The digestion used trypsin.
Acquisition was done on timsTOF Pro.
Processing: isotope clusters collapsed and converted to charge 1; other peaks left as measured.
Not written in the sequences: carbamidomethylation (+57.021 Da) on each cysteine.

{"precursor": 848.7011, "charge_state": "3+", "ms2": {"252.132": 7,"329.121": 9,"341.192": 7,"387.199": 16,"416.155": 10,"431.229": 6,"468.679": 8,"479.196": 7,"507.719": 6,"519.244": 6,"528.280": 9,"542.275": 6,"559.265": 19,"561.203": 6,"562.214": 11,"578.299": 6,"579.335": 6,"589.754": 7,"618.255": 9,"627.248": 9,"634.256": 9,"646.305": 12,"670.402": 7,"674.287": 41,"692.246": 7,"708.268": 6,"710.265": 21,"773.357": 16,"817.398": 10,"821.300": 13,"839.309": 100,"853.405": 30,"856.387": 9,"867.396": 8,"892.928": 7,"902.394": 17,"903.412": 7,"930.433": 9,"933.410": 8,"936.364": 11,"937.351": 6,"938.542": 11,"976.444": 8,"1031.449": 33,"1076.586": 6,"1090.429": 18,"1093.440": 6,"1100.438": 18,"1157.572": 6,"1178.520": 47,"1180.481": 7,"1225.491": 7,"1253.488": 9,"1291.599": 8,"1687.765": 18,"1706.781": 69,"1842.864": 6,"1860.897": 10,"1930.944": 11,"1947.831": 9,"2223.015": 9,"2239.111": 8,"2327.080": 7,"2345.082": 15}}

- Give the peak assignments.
  341.192 y3 | 559.265 y5 | 674.287 y6 | 773.357 y7 | 902.394 y8 | 1031.449 y9 | 1178.520 y10 | 589.754 y10^2 | 1291.599 y11 | 646.305 y11^2 | 853.405 y15^2 | 416.155 b4 | 710.265 b6 | 839.309 b7 | 936.364 b8 | 1090.429 b10 | 1253.488 b11 | 507.719 y9-NH3^2 | 1687.765 y15-H2O | 1947.831 y17-H2O | 561.203 b5-H2O | 692.246 b6-H2O | 821.300 b7-H2O | 252.132 PPG internal | 431.229 PGYI internal | 519.244 IFEE internal | 528.280 PPGYI internal | 578.299 PGYIF internal

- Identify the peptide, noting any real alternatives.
  CPASYMEPPGYIFEEVDSMGHK (confidence 98%)